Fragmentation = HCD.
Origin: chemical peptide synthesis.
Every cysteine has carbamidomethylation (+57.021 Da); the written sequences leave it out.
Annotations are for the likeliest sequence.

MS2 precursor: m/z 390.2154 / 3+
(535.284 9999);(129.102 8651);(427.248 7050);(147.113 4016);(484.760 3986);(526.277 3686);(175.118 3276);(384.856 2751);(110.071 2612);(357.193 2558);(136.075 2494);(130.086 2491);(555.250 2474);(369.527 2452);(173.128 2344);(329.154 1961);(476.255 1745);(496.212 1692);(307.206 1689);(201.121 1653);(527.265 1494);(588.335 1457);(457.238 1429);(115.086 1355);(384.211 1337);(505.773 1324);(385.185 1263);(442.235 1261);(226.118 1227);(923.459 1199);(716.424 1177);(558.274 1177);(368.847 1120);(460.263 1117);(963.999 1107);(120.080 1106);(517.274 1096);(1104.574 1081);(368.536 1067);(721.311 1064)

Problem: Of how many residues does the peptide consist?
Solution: The peptide is 10 residues long.

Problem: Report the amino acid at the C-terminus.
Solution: K, lysine.

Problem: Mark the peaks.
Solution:
mz,ion
147.113,y_1 +K
588.335,y_5
716.424,y_6 +K
427.248,y_7^2 +H
484.760,y_8^2 +D
535.284,y_9^2 +T
357.193,y_9^3
201.121,b_2 +VT
129.102,y_1-18
130.086,y_1-17
457.238,y_4-18
476.255,y_8-17^2
526.277,y_9-18^2
173.128,a_2
384.211,precursor-18^3
110.071,imm(H)

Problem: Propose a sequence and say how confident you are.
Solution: VTDHKLNVDK 99%